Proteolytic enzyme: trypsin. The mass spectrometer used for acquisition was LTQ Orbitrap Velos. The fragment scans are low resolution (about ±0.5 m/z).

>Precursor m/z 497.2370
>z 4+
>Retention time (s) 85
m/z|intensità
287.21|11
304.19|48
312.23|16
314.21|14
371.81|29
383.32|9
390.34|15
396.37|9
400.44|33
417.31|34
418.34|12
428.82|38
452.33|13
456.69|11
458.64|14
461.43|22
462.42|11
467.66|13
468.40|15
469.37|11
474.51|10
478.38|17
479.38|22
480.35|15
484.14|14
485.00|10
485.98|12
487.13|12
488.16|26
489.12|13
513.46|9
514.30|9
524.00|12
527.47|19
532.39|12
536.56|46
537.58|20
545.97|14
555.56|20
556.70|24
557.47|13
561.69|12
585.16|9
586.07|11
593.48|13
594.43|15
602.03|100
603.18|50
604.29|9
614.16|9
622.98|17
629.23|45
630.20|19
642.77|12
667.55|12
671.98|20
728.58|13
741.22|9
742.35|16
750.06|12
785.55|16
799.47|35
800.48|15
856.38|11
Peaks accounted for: y2 +ER 304.19 | y3 +I 417.31 | y7 799.47 | y7^2 400.44 | y8^2 +I 456.69 | y10^2 +NW[+31.9898] 622.98 | b5 629.23 | b6 +L 742.35 | b6^2 371.81 | b7 +N 856.38 | b7^2 428.82 | b9^2 +W[+31.9898]I 594.43 | b10^2 +P 642.77 | b12^2 +VD 750.06 | b13^2 +A 785.55 | y3 isotope 418.34 | b5 isotope 630.20 | y7 isotope 800.48
Peptide call: HNDFDLNW[+31.9898]IPVDAIER 90%
Modified residues: dioxidation on W8 | Molecular formula: C88H128N24O29 | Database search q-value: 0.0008 | Residues whose order the peaks leave open: H1-D5, V11-D12, E15-R16